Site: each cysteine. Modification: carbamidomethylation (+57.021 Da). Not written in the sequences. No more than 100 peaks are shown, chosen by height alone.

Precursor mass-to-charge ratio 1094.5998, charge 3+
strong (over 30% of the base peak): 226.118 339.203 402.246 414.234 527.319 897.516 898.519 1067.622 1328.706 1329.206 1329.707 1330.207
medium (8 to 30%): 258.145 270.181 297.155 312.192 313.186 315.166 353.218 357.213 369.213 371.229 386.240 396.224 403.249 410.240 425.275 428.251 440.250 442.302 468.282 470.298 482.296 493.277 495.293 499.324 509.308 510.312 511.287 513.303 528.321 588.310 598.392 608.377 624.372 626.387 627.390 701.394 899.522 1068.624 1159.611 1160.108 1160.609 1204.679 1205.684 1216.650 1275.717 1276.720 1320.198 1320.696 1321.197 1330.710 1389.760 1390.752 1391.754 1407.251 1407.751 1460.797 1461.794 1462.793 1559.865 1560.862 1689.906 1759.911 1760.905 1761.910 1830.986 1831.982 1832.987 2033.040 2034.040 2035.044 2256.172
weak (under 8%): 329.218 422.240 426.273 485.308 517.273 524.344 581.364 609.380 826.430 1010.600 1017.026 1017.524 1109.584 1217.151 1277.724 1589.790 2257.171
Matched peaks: {"226.118": "internal PQ", "258.145": "internal VTG", "313.186": "internal GVGV", "315.166": "internal TGVG", "339.203": "internal PQI", "353.218": "b4-H2O+", "357.213": "internal VTGV", "371.229": "b4+", "402.246": "y4+", "403.249": "y4+ 13C", "414.234": "internal QITA", "440.250": "internal PQIT", "442.302": "a5+", "470.298": "b5+", "499.324": "a6+", "509.308": "b6-H2O+", "510.312": "b6-H2O+ 13C", "511.287": "internal PQITA", "517.273": "y5+", "527.319": "b6+", "528.321": "b6+ 13C", "588.310": "y6+", "598.392": "a7+", "608.377": "b7-H2O+", "609.380": "b7-H2O+ 13C", "624.372": "internal PQITAI", "626.387": "b7+", "627.390": "b7+ 13C", "701.394": "y7+", "897.516": "y9+", "898.519": "y9+ 13C", "899.522": "y9+ 13C2", "1010.600": "y10+", "1017.026": "y21++", "1017.524": "y21++ 13C", "1067.622": "y11+", "1068.624": "y11+ 13C", "1159.611": "y24++", "1160.108": "y24++ 13C", "1160.609": "y24++ 13C2", "1204.679": "y12+", "1205.684": "y12+ 13C", "1275.717": "y13+", "1276.720": "y13+ 13C", "1277.724": "y13+ 13C2", "1320.198": "y27-NH3++", "1320.696": "y27-NH3++ 13C", "1321.197": "y27-NH3++ 13C2", "1328.706": "y27++", "1329.206": "y27++ 13C", "1329.707": "y27++ 13C2", "1330.207": "y27++ 13C3", "1389.760": "y14+", "1390.752": "y14+ 13C", "1391.754": "y14+ 13C2", "1460.797": "y15+", "1461.794": "y15+ 13C", "1462.793": "y15+ 13C2", "1559.865": "y16+", "1560.862": "y16+ 13C", "1830.986": "y19+", "1831.982": "y19+ 13C", "1832.987": "y19+ 13C2", "2033.040": "y21+", "2034.040": "y21+ 13C", "2035.044": "y21+ 13C2"}
Peptide: IVTGVGVPQITAISDAAEVANAHGIPVIADGGIR
Conf.: firm, 99%
Modified residues: none | Error: -0.1 ppm | Bond coverage: 19 of 33 | From protein: Inosine-5'-monophosphate dehydrogenase (guaB, B6EGZ5) | Organism: Aliivibrio salmonicida

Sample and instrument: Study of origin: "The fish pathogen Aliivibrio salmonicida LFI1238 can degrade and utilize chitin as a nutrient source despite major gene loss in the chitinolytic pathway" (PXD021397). The sample was prepared from Aliivibrio salmonicida LFI1238. Sample details: strain: LFI1238; medium: minimal medium with 1% beta-chitin as sole carbon source; time: mid-exponential phase. The enzyme used for digestion was trypsin. Spectra from Q Exactive, fragmentation method HCD.